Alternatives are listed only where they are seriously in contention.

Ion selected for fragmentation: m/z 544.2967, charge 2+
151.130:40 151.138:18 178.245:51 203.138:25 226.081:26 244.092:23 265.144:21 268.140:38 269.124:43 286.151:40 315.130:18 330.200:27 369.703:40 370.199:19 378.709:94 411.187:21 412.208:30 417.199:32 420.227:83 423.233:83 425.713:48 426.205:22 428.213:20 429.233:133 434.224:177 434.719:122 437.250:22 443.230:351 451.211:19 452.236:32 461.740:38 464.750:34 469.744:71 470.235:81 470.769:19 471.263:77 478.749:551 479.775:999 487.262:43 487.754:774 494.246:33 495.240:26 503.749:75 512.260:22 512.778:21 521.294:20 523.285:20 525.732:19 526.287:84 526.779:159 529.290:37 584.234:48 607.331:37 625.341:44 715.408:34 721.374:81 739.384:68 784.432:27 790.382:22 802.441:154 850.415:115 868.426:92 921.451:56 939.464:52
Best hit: ERSRLNEAL (0.99)
Formula: C44H78N16O16
Monoisotopic mass: 1086.5782 Da
Precursor error: +0.6 ppm
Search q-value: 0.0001
Organism: Homo sapiens
Precursor neutral mass: 1086.579 Da
Residues the ladder does not order: L5-N6
Marked peaks:
203.138	y(2) +AL
715.408	y(6)
802.441	y(7) +S
479.775	y(8) 2+ +R
286.151	b(2) +ER
265.144	b(4) 2+ +SR
378.709	b(6) 2+ +LN
443.230	b(7) 2+ +E
478.749	b(8) 2+ +A
428.213	y(4)-H2O
784.432	y(7)-H2O
470.769	y(8)-H2O 2+
471.263	y(8)-NH3 2+
268.140	b(2)-H2O
269.124	b(2)-NH3
512.260	b(4)-NH3
625.341	b(5)-NH3
739.384	b(6)-NH3
369.703	b(6)-H2O 2+
370.199	b(6)-NH3 2+
868.426	b(7)-NH3
434.224	b(7)-H2O 2+
434.719	b(7)-NH3 2+
939.464	b(8)-NH3
469.744	b(8)-H2O 2+
470.235	b(8)-NH3 2+
226.081	internal-NE-H2O
244.092	internal-NE
315.130	internal-NEA

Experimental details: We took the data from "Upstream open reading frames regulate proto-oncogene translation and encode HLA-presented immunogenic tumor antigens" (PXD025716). Organism of origin: Homo sapiens. Sample conditions: material: CD34-enriched hematopoietic progenitor cells from mobilized blood; clinical group: benign (no hematological malignancy); extract: HLA class I peptides (W6/32 immunoaffinity); method: nano-LC-MS/MS, Orbitrap Fusion Lumos, CID, positive. Protease digestion: not performed. The peptide ions were fragmented by CID.